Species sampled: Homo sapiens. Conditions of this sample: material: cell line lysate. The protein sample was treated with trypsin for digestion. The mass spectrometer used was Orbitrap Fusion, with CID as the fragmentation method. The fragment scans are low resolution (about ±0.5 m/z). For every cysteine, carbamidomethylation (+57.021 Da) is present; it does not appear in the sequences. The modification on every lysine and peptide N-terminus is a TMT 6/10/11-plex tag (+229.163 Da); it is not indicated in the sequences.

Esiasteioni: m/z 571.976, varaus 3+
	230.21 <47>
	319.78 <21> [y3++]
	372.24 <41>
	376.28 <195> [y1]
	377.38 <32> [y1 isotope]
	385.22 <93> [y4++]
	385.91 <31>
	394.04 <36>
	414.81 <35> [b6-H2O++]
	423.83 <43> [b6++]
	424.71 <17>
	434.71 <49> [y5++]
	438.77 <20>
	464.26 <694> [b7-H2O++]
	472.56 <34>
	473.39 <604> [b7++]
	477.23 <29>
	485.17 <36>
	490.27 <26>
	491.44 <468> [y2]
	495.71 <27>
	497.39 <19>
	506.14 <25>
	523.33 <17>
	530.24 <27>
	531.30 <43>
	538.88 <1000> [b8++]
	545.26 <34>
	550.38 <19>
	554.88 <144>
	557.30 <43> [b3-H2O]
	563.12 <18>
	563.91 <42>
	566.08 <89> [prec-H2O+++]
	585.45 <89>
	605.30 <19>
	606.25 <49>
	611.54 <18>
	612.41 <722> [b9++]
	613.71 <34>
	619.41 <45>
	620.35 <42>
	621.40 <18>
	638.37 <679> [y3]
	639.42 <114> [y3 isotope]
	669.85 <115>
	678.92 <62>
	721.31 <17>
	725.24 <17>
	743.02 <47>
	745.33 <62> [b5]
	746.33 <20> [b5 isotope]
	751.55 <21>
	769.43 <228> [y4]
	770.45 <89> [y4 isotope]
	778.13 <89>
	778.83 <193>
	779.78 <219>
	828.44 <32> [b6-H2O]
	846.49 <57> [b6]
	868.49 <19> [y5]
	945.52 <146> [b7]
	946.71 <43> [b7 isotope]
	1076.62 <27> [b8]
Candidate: EESAVTVMFDK 0.99
Monoisotopic mass: 1712.9061 Da
Matched intensity: 75%
Bond coverage: 6 of 10
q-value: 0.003
Organism: Homo sapiens
Order not fixed by the main ion series: E1-V5